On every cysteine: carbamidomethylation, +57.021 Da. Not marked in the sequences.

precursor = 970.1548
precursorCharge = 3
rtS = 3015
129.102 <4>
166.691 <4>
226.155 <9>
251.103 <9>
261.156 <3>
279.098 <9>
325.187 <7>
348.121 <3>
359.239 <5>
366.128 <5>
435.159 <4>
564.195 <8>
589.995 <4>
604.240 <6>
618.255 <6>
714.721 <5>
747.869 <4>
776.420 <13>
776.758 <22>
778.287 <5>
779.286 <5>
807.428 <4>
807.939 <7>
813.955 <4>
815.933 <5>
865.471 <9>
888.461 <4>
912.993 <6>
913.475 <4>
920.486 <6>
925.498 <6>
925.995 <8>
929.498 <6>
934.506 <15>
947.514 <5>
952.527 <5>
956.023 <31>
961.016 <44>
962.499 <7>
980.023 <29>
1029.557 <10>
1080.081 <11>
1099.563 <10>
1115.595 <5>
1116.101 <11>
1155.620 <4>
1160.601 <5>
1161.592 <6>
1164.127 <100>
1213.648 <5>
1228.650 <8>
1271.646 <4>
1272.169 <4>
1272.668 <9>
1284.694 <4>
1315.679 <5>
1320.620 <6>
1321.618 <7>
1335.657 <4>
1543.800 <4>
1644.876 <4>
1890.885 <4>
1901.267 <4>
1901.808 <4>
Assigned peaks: 359.239 -> y3 +AIR; 815.933 -> y15++; 865.471 -> y16++ +V; 929.498 -> y17++ +Q; 980.023 -> y18++ +T; 1029.557 -> y19++ +V; 1080.081 -> y20++ +T; 1115.595 -> y21++ +A; 1164.127 -> y22++ +P; 1228.650 -> y23++ +E; 1272.169 -> y24++ +S; 1315.679 -> y25++ +S; 279.098 -> b2 +DY; 366.128 -> b3 +S; 807.428 -> y15-NH3++; 920.486 -> y17-H2O++; 1155.620 -> y22-NH3++; 348.121 -> b3-H2O; 564.195 -> b5-H2O; 251.103 -> a2; 1116.101 -> y21++ iso1; 1272.668 -> y24++ iso1
Putative IDs:
1) DYSSEPATVTQVTQGTIRPAANFDAIR (prob. 0.90)
Modifications: none; Elemental formula: C125H198N36O44; Matched intensity: 46%; Species: Homo sapiens; Measured neutral mass: 2907.443 Da; Residues whose order the peaks leave open: D1-Y2, T13-D24, A25-R27

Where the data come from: Sample species: Homo sapiens. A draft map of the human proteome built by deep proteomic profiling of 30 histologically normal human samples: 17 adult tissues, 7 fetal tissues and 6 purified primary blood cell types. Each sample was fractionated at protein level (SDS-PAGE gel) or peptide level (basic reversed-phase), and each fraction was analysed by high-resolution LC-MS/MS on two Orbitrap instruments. Experimental condition: clinical group: histologically normal; time: adult; material: heart; extract: SDS-PAGE gel protein fractionation; method: gel fractionation, LTQ Orbitrap Velos; fraction: 14. Fragmentation mode: HCD.